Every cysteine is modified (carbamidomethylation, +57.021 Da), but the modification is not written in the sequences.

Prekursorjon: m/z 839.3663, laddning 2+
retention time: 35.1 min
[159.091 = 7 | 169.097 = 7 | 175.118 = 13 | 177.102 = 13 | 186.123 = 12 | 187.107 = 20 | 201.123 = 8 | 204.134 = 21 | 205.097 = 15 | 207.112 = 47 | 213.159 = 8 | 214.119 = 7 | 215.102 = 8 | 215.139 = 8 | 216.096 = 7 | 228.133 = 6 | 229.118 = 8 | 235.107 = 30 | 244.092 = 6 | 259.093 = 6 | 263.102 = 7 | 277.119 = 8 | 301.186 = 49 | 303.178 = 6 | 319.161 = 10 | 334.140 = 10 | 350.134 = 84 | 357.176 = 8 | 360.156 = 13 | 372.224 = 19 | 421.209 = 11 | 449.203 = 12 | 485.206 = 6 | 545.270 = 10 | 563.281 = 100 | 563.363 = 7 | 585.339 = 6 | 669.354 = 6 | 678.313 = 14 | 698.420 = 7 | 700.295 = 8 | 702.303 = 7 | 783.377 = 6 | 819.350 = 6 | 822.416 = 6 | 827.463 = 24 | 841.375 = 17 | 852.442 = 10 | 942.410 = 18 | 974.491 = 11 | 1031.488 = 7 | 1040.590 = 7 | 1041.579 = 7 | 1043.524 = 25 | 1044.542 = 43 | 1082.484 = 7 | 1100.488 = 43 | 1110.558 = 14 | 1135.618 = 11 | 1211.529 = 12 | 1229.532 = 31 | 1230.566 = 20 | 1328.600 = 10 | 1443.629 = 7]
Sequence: SFDVEGTTYDPFDGK (0.99)
Mods: none
Monoisotopic mass: 1676.7206 Da
Precursor mass error: -1.5 ppm
Intensity explained: 54%
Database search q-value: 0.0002
Neutral mass: 1676.718 Da
Order taken from the database: S1-F2, G6-T8, P11-F12, G14-K15
Peaks accounted for:
[159.091 = 7 ? | 169.097 = 7 ? | 175.118 = 13 ? | 177.102 = 13 ? | 186.123 = 12 y2-H2O | 187.107 = 20 y2-NH3 | 201.123 = 8 internal-VE-CO | 204.134 = 21 y2 | 205.097 = 15 ? | 207.112 = 47 a2 | 213.159 = 8 ? | 214.119 = 7 ? | 215.102 = 8 internal-DV | 215.139 = 8 ? | 216.096 = 7 ? | 228.133 = 6 ? | 229.118 = 8 internal-VE | 235.107 = 30 b2 | 244.092 = 6 ? | 259.093 = 6 ? | 263.102 = 7 internal-FD | 277.119 = 8 ? | 301.186 = 49 ? | 303.178 = 6 ? | 319.161 = 10 y3 | 334.140 = 10 ? | 350.134 = 84 b3 | 357.176 = 8 ? | 360.156 = 13 internal-DPF | 372.224 = 19 ? | 421.209 = 11 a4 | 449.203 = 12 b4 | 485.206 = 6 ? | 545.270 = 10 y5-H2O | 563.281 = 100 y5 | 563.363 = 7 ? | 585.339 = 6 ? | 669.354 = 6 ? | 678.313 = 14 y6 | 698.420 = 7 ? | 700.295 = 8 ? | 702.303 = 7 ? | 783.377 = 6 ? | 819.350 = 6 b8-H2O | 822.416 = 6 ? | 827.463 = 24 ? | 841.375 = 17 y7 | 852.442 = 10 ? | 942.410 = 18 ? | 974.491 = 11 ? | 1031.488 = 7 ? | 1040.590 = 7 ? | 1041.579 = 7 ? | 1043.524 = 25 ? | 1044.542 = 43 ? | 1082.484 = 7 y10-H2O | 1100.488 = 43 y10 | 1110.558 = 14 ? | 1135.618 = 11 ? | 1211.529 = 12 y11-H2O | 1229.532 = 31 y11 | 1230.566 = 20 ? | 1328.600 = 10 y12 | 1443.629 = 7 y13]

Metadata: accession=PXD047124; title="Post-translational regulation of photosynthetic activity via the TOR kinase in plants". Sampled organism(s): Nicotiana benthamiana. Cleavage enzyme: trypsin. Measured on Q Exactive (HCD).